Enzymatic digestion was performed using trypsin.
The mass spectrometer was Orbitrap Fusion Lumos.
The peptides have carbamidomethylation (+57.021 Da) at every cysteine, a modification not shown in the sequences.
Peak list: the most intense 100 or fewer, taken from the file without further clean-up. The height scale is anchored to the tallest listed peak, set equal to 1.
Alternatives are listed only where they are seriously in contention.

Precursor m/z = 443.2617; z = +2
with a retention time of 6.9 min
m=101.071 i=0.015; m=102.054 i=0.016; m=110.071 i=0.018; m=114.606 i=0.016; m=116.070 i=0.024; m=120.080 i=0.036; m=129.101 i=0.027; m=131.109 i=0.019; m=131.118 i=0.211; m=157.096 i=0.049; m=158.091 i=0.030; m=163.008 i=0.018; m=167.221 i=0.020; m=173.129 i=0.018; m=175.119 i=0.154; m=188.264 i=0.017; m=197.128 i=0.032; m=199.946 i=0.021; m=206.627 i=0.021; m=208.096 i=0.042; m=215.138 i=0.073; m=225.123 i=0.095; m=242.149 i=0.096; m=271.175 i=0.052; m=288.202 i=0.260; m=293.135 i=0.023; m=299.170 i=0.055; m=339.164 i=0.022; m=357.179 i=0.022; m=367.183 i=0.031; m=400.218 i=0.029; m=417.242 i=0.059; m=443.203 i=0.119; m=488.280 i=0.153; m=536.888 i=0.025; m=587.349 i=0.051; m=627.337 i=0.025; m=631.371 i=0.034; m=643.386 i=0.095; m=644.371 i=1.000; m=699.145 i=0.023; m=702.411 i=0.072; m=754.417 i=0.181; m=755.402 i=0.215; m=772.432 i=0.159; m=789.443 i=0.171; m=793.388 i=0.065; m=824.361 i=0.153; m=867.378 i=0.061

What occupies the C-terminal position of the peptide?
Arginine (R).

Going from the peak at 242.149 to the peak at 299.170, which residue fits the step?
Between the peaks lies a gap of 57.021, matching glycine (G), for which the residue mass is 57.021.

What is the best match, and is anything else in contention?
- LQGVAELR	firm

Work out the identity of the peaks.
644.37 -> y6; 288.20 -> y2; 755.40 -> y7-17; 754.42 -> y7-18; 772.43 -> y7; 175.12 -> y1; 488.28 -> y4; 242.15 -> b2; 225.12 -> b2-17; 417.24 -> y3; 299.17 -> b3; 271.18 -> a3; 587.35 -> y5; 157.10 -> int(GV); 158.09 -> y1-17; 400.22 -> y3-17; 129.10 -> int(GV-28); 627.34 -> y6-17; 102.05 -> imm. E; 101.07 -> imm. Q

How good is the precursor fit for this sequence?
Theoretical m/z 443.2613; mass error +1.0 ppm.

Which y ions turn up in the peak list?
y1, y2, y3, y4, y5, y6 and y7.

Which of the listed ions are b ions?
b2 and b3.